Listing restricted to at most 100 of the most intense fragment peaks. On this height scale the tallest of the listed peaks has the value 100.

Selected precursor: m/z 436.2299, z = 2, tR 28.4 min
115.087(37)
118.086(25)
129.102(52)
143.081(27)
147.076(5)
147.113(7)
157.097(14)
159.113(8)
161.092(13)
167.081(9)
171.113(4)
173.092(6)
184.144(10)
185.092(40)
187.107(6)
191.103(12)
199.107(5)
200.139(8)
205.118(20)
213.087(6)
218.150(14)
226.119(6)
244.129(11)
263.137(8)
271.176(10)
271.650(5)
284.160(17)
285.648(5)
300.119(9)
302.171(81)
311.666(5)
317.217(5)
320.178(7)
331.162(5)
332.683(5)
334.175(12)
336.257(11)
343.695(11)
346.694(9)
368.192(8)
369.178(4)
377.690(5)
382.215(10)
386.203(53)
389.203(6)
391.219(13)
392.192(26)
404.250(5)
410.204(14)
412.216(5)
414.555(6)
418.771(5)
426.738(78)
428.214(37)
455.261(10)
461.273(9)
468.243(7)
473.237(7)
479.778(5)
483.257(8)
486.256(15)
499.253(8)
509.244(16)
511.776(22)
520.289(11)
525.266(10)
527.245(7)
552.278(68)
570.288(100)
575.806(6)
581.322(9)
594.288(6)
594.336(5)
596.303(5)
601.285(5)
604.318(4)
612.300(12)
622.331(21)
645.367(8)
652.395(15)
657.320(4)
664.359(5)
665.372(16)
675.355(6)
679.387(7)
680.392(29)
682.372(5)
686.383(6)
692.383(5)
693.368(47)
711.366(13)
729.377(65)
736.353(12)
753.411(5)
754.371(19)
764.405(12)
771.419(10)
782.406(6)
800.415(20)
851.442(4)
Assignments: 118.086 y1; 205.118 y2; 302.171 y3; 389.203 y4; 486.256 y5; 601.285 y6; 729.377 y7; 800.415 y8; 143.081 b2; 271.176 b3; 386.203 b4; 483.257 b5; 570.288 b6; 285.648 b6^2; 334.175 b7^2; 754.371 b8; 377.690 b8^2; 187.107 y2-18; 284.160 y3-18; 468.243 y5-18; 711.366 y7-18; 782.406 y8-18; 368.192 b4-18; 369.178 b4-17; 185.092 b4-17^2; 552.278 b6-18; 115.087 a2; 455.261 a5; 200.139 internal AK; 213.087 internal DP; 244.129 internal KD; 300.119 internal DPS; 412.216 internal AKDP; 428.214 internal KDPS
Best hit: AAKDPSPSV
Probability correct: 0.99
Calculated mass: 870.4447 Da
Explained intensity: 50%
Bonds covered: 8 of 8
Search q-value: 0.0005
Protein: Clustered mitochondria protein homolog (CLUH, O75153)
Observed mass: 870.445 Da
Order taken from the database: none

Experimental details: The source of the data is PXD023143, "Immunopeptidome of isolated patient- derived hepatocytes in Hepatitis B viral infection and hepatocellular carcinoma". Sampled organism(s): Homo sapiens. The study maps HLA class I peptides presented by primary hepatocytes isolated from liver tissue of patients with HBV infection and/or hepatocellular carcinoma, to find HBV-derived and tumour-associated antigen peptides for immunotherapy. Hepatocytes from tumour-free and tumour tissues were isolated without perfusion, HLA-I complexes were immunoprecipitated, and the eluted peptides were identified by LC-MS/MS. Sample details: extract: HLA-I bound peptides (immunoprecipitation). Proteolytic digestion was not part of the sample preparation. Spectra were recorded on Orbitrap Fusion Lumos using HCD fragmentation.